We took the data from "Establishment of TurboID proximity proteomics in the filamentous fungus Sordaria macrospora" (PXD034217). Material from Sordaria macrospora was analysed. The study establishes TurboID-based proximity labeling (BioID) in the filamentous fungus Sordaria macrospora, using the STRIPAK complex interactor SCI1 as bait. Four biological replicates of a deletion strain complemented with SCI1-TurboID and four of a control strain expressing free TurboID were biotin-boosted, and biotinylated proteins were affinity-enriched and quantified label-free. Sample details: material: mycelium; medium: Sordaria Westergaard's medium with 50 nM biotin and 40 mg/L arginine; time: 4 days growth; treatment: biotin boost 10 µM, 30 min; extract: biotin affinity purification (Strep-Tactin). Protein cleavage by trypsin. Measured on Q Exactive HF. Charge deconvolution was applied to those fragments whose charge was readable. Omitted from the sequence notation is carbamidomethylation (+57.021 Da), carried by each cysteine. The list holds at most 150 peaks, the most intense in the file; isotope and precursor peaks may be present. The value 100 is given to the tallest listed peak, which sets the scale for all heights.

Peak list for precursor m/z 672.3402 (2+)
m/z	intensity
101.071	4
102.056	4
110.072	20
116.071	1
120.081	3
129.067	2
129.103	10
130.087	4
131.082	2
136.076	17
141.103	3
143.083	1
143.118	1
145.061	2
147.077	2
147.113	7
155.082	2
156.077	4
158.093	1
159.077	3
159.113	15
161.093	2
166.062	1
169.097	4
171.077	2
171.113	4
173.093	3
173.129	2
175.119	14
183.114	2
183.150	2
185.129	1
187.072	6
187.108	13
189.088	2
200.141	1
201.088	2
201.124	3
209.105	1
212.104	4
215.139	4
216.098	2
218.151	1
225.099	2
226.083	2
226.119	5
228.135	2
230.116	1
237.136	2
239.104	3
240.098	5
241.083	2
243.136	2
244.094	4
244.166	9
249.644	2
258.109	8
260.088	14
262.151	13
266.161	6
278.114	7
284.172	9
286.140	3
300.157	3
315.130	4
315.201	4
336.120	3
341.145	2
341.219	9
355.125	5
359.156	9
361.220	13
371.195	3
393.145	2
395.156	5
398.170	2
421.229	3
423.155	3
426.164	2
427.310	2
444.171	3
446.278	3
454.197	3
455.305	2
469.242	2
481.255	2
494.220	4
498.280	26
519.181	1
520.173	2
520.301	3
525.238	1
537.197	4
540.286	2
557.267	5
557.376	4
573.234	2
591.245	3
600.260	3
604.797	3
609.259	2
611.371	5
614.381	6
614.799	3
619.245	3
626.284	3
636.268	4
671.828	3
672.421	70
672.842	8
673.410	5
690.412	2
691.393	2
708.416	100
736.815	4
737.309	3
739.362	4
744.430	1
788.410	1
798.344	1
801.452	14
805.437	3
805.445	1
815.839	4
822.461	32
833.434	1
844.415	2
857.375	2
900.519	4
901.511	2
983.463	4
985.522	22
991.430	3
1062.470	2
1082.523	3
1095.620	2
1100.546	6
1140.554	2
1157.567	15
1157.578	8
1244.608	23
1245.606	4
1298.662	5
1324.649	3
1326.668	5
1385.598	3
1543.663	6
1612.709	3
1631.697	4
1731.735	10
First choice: VSGDYNPIHVSR
Probability correct: 99%
Modified residues: none; Calculated monoisotopic mass: 1342.6630 Da; Precursor error: +2.1 ppm; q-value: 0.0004; From protein: Fatty acid synthase subunit beta (SMACR_00840, A0A8S8ZKQ6); Taxon: Sordaria macrospora; Order not shown by the fragments: none
Identified fragments: 110.07 -> immonium H | 136.08 -> immonium Y | 145.06 -> int(SG) | 158.09 -> y1-NH3 | 159.11 -> a2 | 169.10 -> b2-H2O | 175.12 -> y1 | 187.11 -> b2 | 212.10 -> int(NP) | 226.12 -> b3-H2O | 237.14 -> int(HV) | 260.09 -> int(SGD) | 262.15 -> y2 | 278.11 -> int(YN) | 336.12 -> int(GDY) | 341.15 -> b4-H2O | 359.16 -> b4 | 361.22 -> y3 | 423.16 -> int(SGDY) | 481.26 -> y4-NH3 | 498.28 -> y4 | 611.37 -> y5 | 619.25 -> b6-NH3 | 636.27 -> b6 | 690.41 -> y6-H2O | 691.39 -> y6-NH3 | 708.42 -> y6 | 805.44 -> y7-NH3 | 822.46 -> y7 | 983.46 -> b9 | 985.52 -> y8 | 1082.52 -> b10 | 1100.55 -> y9 | 1140.55 -> y10-NH3 | 1157.57 -> y10 | 1244.61 -> y11 | 1245.61 -> y11 iso1